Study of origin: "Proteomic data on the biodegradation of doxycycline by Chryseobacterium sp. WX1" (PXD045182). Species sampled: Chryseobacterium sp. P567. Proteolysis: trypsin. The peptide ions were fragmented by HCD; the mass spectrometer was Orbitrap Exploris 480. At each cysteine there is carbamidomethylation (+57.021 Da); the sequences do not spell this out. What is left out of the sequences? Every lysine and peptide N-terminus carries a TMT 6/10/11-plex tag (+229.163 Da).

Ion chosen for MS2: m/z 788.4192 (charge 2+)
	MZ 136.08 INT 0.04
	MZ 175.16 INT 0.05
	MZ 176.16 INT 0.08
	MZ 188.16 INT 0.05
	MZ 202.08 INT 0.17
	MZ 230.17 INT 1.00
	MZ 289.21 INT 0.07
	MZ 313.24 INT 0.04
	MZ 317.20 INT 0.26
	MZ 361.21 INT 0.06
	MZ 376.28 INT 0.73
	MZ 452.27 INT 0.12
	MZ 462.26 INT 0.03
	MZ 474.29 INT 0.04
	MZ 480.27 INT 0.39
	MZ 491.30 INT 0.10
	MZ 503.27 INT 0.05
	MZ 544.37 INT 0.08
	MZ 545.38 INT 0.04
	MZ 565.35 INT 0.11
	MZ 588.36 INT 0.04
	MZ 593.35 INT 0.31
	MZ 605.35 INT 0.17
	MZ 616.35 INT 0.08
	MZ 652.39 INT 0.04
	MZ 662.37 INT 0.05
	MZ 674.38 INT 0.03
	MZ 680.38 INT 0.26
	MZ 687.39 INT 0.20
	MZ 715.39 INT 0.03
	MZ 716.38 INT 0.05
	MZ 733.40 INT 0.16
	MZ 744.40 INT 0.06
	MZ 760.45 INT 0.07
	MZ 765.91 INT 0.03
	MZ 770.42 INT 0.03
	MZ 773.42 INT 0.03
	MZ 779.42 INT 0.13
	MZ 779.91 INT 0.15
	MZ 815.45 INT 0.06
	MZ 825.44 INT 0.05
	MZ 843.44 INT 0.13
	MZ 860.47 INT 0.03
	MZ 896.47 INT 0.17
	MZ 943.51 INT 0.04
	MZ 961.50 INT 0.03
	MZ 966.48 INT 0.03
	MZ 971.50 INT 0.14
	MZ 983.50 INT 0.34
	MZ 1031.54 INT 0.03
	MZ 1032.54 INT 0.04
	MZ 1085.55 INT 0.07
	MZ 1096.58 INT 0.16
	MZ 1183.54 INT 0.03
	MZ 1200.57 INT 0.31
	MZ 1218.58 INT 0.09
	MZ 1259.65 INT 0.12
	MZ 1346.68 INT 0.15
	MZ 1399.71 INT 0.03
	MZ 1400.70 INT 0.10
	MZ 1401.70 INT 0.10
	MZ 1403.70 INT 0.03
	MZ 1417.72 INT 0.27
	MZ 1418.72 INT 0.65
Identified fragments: 136.08 -> immonium Y | 230.17 -> intact tag | 289.21 -> a_1 | 317.20 -> b_1 | 376.28 -> y_1 | 452.27 -> a_2 | 462.26 -> b_2-H2O | 480.27 -> b_2 | 491.30 -> y_2 | 565.35 -> a_3 | 593.35 -> b_3 | 605.35 -> y_3 | 652.39 -> a_4 | 662.37 -> b_4-H2O | 680.38 -> b_4 | 715.39 -> y_4-H2O | 716.38 -> y_4-NH3 | 733.40 -> y_4 | 779.42 -> prec-H2O 2+ | 779.91 -> prec-NH3 2+ | 815.45 -> a_5 | 825.44 -> b_5-H2O | 843.44 -> b_5 | 896.47 -> y_5 | 943.51 -> a_6 | 966.48 -> y_6-NH3 | 971.50 -> b_6 | 983.50 -> y_6 | 1085.55 -> b_7 | 1096.58 -> y_7 | 1183.54 -> b_8-NH3 | 1200.57 -> b_8 | 1259.65 -> y_8
Suggested sequence: SYISYQNDK
P(correct): 0.90
Could also be: -
PTMs: only the fixed ones
Chemical formula: C65[13C]8H112N14[15N]2O22
Theoretical neutral mass: 1574.8346 Da
Precursor error: -6.8 ppm
Explained intensity: 68%
Bond coverage: 8 of 8
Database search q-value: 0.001
Residues the ladder does not order: none